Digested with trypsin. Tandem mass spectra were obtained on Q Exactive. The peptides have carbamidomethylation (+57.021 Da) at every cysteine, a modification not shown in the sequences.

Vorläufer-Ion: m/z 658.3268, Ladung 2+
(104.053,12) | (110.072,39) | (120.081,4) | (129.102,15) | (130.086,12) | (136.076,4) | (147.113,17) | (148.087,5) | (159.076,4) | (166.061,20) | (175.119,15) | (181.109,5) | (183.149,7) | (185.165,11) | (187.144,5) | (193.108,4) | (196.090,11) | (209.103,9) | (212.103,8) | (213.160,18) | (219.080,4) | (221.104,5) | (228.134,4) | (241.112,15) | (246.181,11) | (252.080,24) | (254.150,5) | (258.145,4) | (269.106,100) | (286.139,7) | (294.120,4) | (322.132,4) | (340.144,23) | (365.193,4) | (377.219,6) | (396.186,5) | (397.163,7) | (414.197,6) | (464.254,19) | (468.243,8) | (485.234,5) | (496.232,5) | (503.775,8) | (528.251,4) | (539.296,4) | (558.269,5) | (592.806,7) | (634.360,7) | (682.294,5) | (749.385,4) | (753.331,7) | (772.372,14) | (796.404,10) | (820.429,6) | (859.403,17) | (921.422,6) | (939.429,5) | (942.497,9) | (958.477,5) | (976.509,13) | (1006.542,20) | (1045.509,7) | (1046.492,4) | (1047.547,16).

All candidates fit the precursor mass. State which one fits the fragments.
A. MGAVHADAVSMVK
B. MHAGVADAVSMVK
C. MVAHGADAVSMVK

Option B, MHAGVADAVSMVK.

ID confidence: 99%
Fragment annotation: imm(M) 104.053 | imm(H) 110.072 | y1-H2O 129.102 | y1-NH3 130.086 | y1 147.113 | int HA-CO 181.109 | int HA 209.103 | int SM 219.080 | int AGV 228.134 | a2 241.112 | y2 246.181 | int AVS 258.145 | b2 269.106 | int VAD 286.139 | b3-H2O 322.132 | b3 340.144 | int HAGV 365.193 | y3 377.219 | b4 397.163 | y4 464.254 | b5 496.232 | y12 2+ 592.806 | y6 634.360 | b7 682.294 | y7 749.385 | b8 753.331 | y8 820.429 | b10-H2O 921.422 | b10 939.429 | y10 976.509 | y11 1047.547